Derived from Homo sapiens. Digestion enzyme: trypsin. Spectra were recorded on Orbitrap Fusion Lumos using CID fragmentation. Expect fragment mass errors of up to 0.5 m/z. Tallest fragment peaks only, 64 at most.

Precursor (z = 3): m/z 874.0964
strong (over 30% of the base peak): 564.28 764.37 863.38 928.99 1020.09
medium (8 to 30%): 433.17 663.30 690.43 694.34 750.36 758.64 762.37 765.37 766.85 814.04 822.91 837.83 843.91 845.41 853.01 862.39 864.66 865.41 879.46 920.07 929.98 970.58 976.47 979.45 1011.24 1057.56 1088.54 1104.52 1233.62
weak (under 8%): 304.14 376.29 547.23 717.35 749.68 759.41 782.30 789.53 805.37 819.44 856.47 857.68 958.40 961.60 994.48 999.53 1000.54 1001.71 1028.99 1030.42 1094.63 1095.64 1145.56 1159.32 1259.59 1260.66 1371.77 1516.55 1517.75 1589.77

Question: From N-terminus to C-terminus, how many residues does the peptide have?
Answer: 21 amino acid residues.

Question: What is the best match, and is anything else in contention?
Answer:
1) [TMT6plex]-TSETNTPQGNQEQLVTVMEER (confident)

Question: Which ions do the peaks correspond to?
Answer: 304.14 -> y2, 433.17 -> y3, 564.28 -> y4, 663.30 -> y5, 694.34 -> b11++, 762.37 -> b5, 764.37 -> y6, 765.37 -> y6 13C, 766.85 -> y13++, 814.04 -> b13-H2O++, 822.91 -> b13++, 845.41 -> b6-H2O or y7-H2O, 863.38 -> y7 or b6, 879.46 -> y15++ or b14++, 920.07 -> b15-H2O++, 928.99 -> b15++, 958.40 -> y8-H2O, 970.58 -> b16-H2O++, 976.47 -> y8, 979.45 -> b16++, 1020.09 -> b17-H2O++, 1088.54 -> b8, 1094.63 -> b18++, 1104.52 -> y9, 1159.32 -> b19++, 1233.62 -> y10, 1259.59 -> b10, 1260.66 -> b10 13C, 1516.55 -> b12, 1517.75 -> b12 13C

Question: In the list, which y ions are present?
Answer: y2, y3, y4, y5, y6, y8, y9, y10 and y13.

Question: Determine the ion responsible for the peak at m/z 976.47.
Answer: The identity of the m/z 976.47 peak is y8: the last 8 residues (LVTVMEER), charge 1+.

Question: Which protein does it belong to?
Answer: Ninein (NIN, Q8N4C6), residues 2019 to 2039.